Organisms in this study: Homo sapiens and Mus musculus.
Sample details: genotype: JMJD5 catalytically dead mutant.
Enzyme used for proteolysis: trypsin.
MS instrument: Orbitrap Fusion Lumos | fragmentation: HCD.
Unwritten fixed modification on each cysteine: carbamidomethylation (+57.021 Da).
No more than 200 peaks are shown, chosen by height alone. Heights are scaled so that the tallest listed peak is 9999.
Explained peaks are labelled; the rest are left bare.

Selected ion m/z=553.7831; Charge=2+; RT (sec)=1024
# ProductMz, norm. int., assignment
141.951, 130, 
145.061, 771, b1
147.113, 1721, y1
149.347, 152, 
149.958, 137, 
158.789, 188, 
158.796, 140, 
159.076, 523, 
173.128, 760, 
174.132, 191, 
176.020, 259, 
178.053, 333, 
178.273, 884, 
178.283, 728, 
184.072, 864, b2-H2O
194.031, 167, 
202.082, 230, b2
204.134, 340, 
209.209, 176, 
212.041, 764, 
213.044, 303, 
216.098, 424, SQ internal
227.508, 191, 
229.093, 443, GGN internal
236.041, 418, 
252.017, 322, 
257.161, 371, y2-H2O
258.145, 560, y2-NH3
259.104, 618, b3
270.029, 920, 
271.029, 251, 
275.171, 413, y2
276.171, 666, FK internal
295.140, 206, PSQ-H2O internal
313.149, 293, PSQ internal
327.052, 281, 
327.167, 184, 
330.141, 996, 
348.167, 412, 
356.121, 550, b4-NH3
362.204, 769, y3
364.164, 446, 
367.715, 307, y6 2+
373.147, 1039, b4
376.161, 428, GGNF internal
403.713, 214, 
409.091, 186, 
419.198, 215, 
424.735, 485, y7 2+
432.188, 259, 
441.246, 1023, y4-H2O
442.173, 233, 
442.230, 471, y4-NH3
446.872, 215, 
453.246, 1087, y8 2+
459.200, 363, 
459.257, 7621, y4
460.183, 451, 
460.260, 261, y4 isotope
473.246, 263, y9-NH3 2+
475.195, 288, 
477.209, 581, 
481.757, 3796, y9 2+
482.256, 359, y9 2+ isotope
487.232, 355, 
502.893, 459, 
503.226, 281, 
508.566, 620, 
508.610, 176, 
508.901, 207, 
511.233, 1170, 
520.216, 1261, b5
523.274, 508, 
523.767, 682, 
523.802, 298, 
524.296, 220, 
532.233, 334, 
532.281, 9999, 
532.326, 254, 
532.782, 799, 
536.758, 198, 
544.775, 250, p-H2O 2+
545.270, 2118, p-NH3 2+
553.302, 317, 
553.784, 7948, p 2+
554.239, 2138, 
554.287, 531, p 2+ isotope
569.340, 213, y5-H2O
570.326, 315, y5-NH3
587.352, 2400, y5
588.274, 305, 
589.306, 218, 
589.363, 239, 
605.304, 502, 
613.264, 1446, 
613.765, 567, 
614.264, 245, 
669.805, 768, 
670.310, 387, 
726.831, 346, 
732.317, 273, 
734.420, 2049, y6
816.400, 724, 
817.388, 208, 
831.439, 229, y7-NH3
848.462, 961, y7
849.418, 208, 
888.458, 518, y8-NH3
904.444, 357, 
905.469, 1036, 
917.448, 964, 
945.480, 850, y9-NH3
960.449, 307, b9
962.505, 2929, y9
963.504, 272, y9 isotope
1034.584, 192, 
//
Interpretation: (carb)-TGGNFKPSQK
Probability correct: 90%
Close rivals: none
Molecular formula: C47H75N15O16; Calculated monoisotopic mass: 1105.5516 Da; Intensity explained: 54%; Bonds covered: 9 of 9; Observed mass: 1105.552 Da; Order not shown by the fragments: none